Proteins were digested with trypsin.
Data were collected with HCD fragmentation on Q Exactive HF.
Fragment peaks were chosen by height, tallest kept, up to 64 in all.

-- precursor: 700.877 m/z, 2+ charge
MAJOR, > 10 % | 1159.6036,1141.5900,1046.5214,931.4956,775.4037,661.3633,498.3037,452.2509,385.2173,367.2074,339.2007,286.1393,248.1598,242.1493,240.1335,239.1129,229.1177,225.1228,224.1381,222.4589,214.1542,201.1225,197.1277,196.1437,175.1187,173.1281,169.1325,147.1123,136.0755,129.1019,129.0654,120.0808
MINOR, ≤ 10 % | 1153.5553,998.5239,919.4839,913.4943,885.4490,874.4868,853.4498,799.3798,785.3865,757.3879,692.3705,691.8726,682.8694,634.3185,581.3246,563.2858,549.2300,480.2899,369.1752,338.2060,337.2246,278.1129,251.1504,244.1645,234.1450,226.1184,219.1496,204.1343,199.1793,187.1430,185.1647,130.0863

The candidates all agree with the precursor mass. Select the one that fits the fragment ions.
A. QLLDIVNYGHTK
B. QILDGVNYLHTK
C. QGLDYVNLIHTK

B, sequence QILDGVNYLHTK.

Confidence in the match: almost certain
Identified fragments:
| m/z | ion |
|---|---|
| 147.11 | y1 |
| 248.16 | y2 |
| 385.22 | y3 |
| 498.30 | y4 |
| 661.36 | y5 |
| 775.40 | y6 |
| 931.50 | y8 |
| 1046.52 | y9 |
| 1159.60 | y10 |
| 242.15 | b2 |
| 129.10 | y1-H2O |
| 130.09 | y1-NH3 |
| 367.21 | y3-H2O |
| 480.29 | y4-H2O |
| 1141.59 | y10-H2O |
| 224.14 | b2-H2O |
| 225.12 | b2-NH3 |
| 337.22 | b3-H2O |
| 338.21 | b3-NH3 |
| 452.25 | b4-H2O |
| 885.45 | b8-H2O |
| 998.52 | b9-H2O |
| 214.15 | a2 |
| 691.87 | precursor-H2O(2+) |
| 692.37 | precursor-NH3(2+) |
| 201.12 | internal-LD-CO |
| 229.12 | internal-LD |
| 239.11 | internal-HT |
| 251.15 | internal-LH |
| 278.11 | internal-NY |
| 286.14 | internal-LDG |
| 136.08 | Imm-Y |